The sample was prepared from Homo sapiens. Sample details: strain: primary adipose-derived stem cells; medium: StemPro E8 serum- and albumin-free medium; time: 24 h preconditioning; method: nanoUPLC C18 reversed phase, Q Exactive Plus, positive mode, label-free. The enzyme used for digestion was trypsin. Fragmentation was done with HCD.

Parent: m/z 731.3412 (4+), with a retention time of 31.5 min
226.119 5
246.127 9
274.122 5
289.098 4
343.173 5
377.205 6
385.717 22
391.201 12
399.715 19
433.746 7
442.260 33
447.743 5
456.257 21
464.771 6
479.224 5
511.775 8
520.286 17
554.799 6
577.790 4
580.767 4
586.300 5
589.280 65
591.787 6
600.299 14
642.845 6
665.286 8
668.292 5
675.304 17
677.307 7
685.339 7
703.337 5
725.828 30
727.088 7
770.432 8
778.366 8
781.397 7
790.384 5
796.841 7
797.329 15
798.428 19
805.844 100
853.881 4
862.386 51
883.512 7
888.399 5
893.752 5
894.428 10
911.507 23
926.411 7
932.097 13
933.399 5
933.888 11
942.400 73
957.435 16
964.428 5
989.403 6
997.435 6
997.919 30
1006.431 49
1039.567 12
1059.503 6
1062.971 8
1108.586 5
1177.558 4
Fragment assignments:
  778.366 y5+
  964.428 y7+ +GE
  1177.558 y9+ +GR
  589.280 y9++
  675.304 y11++ +GN[Deamidated]
  725.828 y12++ +T
  805.844 y13++ +C[Carbamidomethyl]
  862.386 y14++ +I
  942.400 y15++ +C[Carbamidomethyl]
  1006.431 y16++ +Q
  1062.971 y17++ +L
  893.752 y22+++
  932.097 y23+++ +D
  685.339 b6+
  343.173 b6++
  798.428 b7+ +L
  399.715 b7++
  911.507 b8+ +L
  456.257 b8++
  1039.567 b9+ +Q
  520.286 b9++
  600.299 b10++ +C[Carbamidomethyl]
  580.767 y9-NH3++
  796.841 y13-H2O++
  797.329 y13-NH3++
  933.399 y15-H2O++
  933.888 y15-NH3++
  997.435 y16-H2O++
  997.919 y16-NH3++
  226.119 b2-H2O+
  781.397 b7-NH3+
  391.201 b7-NH3++
  447.743 b8-NH3++
  511.775 b9-NH3++
  591.787 b10-NH3++
  770.432 a7+
  883.512 a8+
  727.088 parent-NH3++++
  246.127 internal C[Carbamidomethyl]I-CO
  274.122 internal C[Carbamidomethyl]I
  289.098 internal QC[Carbamidomethyl]
Possible sequences:
- KDNRGNLLQC[Carbamidomethyl]IC[Carbamidomethyl]TGN[Deamidated]GRGEWKC[Carbamidomethyl]ER - 99%
Elemental formula: C117H192N42O40S3
Calculated monoisotopic mass: 2921.3443 Da
Precursor mass error: -2.9 ppm
Explained intensity: 79%
Bond coverage: 13 of 23
Protein's organism: Homo sapiens
Neutral mass: 2921.336 Da
Residues whose order the peaks leave open: N3-N6, G14-N15, G16-R17, G18-E19, W20-R24